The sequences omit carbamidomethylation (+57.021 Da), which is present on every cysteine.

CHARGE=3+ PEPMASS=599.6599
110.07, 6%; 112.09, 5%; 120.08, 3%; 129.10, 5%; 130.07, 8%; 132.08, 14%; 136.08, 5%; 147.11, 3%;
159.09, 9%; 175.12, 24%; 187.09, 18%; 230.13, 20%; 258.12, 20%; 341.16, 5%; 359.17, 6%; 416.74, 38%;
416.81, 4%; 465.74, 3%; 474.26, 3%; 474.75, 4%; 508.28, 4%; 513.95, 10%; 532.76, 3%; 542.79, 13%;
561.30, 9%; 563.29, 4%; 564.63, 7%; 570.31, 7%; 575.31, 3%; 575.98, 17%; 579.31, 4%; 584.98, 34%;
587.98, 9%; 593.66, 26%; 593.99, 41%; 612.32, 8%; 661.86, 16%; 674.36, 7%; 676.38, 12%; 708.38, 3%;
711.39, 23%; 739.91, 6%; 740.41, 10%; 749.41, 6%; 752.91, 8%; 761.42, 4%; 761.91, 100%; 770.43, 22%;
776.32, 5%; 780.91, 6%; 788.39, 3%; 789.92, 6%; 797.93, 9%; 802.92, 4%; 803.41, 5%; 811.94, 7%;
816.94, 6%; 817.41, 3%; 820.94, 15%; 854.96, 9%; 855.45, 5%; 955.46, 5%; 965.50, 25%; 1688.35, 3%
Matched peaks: imm(H) = 110.07, imm(R-NH3) = 112.09, imm(W) = 159.09, y1 = 175.12, a2 = 230.13, b2 = 258.12, b3-H2O = 341.16, b3 = 359.17, y6^2 = 416.74, y7-NH3^2 = 465.74, y7^2 = 474.26, y7^2 isotope = 474.75, y12^3 = 513.95, y8^2 = 542.79, b9^2 = 561.30, y4 = 563.29, y13^3 = 575.98, precursor-H2O^3 = 593.66, precursor-NH3^3 = 593.99, y9-NH3^2 = 612.32, y10-NH3^2 = 661.86, y5 = 676.38, y11-NH3^2 = 711.39, y12-NH3^2 = 761.91, y12^2 = 770.43, b13-H2O^2 = 802.92, b13-NH3^2 = 803.41, b13^2 = 811.94, y13-NH3^2 = 854.96, b8 = 965.50
Leading candidate: AWTVVRHDRLWTTR (99%)
Molecular formula: C81H125N27O20 | Theoretical neutral mass: 1795.9594 Da | Intensity explained: 67% | Measured neutral mass: 1795.958 Da | Order not fixed by the main ion series: V4-R6, W11-T13

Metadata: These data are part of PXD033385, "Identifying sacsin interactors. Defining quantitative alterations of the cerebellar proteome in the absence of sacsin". The study's record names Homo sapiens and Mus musculus. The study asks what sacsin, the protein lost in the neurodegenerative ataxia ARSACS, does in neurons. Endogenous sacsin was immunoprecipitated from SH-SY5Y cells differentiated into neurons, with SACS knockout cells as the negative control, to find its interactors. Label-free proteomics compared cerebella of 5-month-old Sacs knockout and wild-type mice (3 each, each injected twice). The sample: strain: C57BL/6; material: cerebellum; genotype: wild type; extract: whole tissue lysate (8 M urea); method: Orbitrap Exploris 480. Cleavage enzyme: trypsin. The technique used to fragment the peptides was HCD.